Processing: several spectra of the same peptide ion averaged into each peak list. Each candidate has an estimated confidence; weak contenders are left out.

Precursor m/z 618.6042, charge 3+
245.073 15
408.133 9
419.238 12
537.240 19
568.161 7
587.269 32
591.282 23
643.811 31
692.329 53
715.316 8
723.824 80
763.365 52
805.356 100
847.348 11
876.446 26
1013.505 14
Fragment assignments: 245.07 [b2], 408.13 [b3], 419.24 [y3], 537.24 [y13+++], 568.16 [b4], 587.27 [y10++], 591.28 [y5], 643.81 [y11++], 692.33 [y6], 715.32 [y12-NH3++], 723.82 [y12++], 763.37 [y7], 805.36 [y13++], 876.45 [y8], 1013.51 [y9]
Best match: DEYC[+57.0215]LC[+57.0215]HLATGDMLR
Assignment confidence: 99%
Modifications: carbamidomethylation on C4 and carbamidomethylation on C6
Monoisotopic mass: 1852.7906 Da
Matched intensity: 98%
Cleavages seen: 10 of 14
Residues whose order the peaks leave open: D1-E2, G11-D12, M13-R15

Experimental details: The material is from Zea mays. Fragment ions were generated by CID.